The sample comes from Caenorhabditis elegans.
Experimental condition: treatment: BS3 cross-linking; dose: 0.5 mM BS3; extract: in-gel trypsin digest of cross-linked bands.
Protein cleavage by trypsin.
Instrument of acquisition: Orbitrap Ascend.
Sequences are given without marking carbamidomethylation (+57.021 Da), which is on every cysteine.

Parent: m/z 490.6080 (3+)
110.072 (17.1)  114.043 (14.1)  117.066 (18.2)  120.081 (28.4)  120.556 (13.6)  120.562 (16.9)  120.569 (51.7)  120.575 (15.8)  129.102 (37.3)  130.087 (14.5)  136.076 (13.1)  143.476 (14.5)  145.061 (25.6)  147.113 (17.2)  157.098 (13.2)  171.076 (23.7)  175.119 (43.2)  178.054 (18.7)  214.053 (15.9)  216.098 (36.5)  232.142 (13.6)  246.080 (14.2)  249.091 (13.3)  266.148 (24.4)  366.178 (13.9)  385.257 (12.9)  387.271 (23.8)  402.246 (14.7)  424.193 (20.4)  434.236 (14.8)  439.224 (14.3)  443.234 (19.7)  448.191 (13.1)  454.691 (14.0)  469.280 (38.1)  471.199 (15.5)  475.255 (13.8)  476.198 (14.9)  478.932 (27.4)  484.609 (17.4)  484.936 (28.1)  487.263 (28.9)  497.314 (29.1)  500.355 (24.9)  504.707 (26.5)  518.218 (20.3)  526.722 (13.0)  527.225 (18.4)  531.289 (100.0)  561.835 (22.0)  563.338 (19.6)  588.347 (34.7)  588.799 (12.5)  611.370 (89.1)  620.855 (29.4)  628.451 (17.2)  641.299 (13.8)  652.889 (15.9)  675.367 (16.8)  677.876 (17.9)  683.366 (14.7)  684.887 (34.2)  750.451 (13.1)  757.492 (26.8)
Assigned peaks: 175.119: y1 +R; 387.271: y3 +LV; 500.355: y4 +I; 628.451: y5 +K; 757.492: y6 +E; 497.314: y8++ +HV; 561.835: y9++ +E; 611.370: y10++ +V; 684.887: y11++ +M[+15.9949]; 249.091: b2 +TM[+15.9949]; 652.889: y11-CH4SO++; 469.280: p-CH4SO+++; 484.609: p-H2O+++; 484.936: p-NH3+++; 366.178: int. VEH; 110.072: imm. H
Best candidate: TM[+15.9949]VEHVEKILVR (near certain, 99%)
PTMs: oxidation on M2; Chemical formula: C64H112N18O19S; Precursor mass error: -3.4 ppm; Cleavages seen: 9 of 11; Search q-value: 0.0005; Protein match: Condensin complex subunit capg-1 (capg-1, G5EFJ4); Location: 536-547; Taxon: Caenorhabditis elegans; Residues whose order the peaks leave open: H5-V6, L10-V11